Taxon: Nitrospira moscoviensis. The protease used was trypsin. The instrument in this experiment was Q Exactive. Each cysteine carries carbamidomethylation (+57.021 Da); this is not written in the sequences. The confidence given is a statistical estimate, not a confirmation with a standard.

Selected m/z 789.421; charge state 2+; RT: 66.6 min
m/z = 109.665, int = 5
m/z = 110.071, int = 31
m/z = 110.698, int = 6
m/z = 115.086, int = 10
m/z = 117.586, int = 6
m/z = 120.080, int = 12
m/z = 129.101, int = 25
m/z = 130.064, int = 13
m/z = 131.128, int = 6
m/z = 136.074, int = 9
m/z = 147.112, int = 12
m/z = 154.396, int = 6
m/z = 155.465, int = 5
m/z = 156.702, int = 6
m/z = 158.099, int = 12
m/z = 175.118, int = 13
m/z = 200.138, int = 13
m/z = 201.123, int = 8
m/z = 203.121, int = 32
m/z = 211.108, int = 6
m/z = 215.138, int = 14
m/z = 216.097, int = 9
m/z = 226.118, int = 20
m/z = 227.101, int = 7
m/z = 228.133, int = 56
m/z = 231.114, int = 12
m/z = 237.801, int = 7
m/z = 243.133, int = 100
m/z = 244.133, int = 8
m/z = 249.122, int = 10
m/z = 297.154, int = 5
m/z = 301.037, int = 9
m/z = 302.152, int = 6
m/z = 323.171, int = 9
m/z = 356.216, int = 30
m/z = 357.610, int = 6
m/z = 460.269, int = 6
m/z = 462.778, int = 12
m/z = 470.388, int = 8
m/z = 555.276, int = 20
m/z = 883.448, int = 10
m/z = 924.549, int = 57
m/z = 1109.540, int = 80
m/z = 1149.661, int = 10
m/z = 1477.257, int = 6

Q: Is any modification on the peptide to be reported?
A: No.

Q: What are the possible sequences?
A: LELLPESAQHWVR
Est. probability: 99%
Alternatives: none found

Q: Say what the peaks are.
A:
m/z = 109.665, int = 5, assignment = ?
m/z = 110.071, int = 31, assignment = imm. H
m/z = 110.698, int = 6, assignment = ?
m/z = 115.086, int = 10, assignment = ?
m/z = 117.586, int = 6, assignment = ?
m/z = 120.080, int = 12, assignment = ?
m/z = 129.101, int = 25, assignment = ?
m/z = 130.064, int = 13, assignment = ?
m/z = 131.128, int = 6, assignment = ?
m/z = 136.074, int = 9, assignment = ?
m/z = 147.112, int = 12, assignment = ?
m/z = 154.396, int = 6, assignment = ?
m/z = 155.465, int = 5, assignment = ?
m/z = 156.702, int = 6, assignment = ?
m/z = 158.099, int = 12, assignment = ?
m/z = 175.118, int = 13, assignment = y1
m/z = 200.138, int = 13, assignment = ?
m/z = 201.123, int = 8, assignment = ?
m/z = 203.121, int = 32, assignment = ?
m/z = 211.108, int = 6, assignment = ?
m/z = 215.138, int = 14, assignment = a2
m/z = 216.097, int = 9, assignment = ?
m/z = 226.118, int = 20, assignment = ?
m/z = 227.101, int = 7, assignment = int. PE
m/z = 228.133, int = 56, assignment = ?
m/z = 231.114, int = 12, assignment = ?
m/z = 237.801, int = 7, assignment = ?
m/z = 243.133, int = 100, assignment = b2
m/z = 244.133, int = 8, assignment = ?
m/z = 249.122, int = 10, assignment = ?
m/z = 297.154, int = 5, assignment = ?
m/z = 301.037, int = 9, assignment = ?
m/z = 302.152, int = 6, assignment = ?
m/z = 323.171, int = 9, assignment = ?
m/z = 356.216, int = 30, assignment = b3
m/z = 357.610, int = 6, assignment = ?
m/z = 460.269, int = 6, assignment = y3
m/z = 462.778, int = 12, assignment = ?
m/z = 470.388, int = 8, assignment = ?
m/z = 555.276, int = 20, assignment = y9(2+)
m/z = 883.448, int = 10, assignment = y7
m/z = 924.549, int = 57, assignment = ?
m/z = 1109.540, int = 80, assignment = y9
m/z = 1149.661, int = 10, assignment = ?
m/z = 1477.257, int = 6, assignment = ?

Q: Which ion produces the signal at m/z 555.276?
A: The signal at m/z 555.276 is annotated y9(2+): the last 9 residues (PESAQHWVR), charge 2+.

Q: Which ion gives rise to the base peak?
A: m/z: 243.133 | Ion: b2 | Description: the first 2 residues (LE), charge 1+

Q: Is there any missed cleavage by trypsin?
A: No.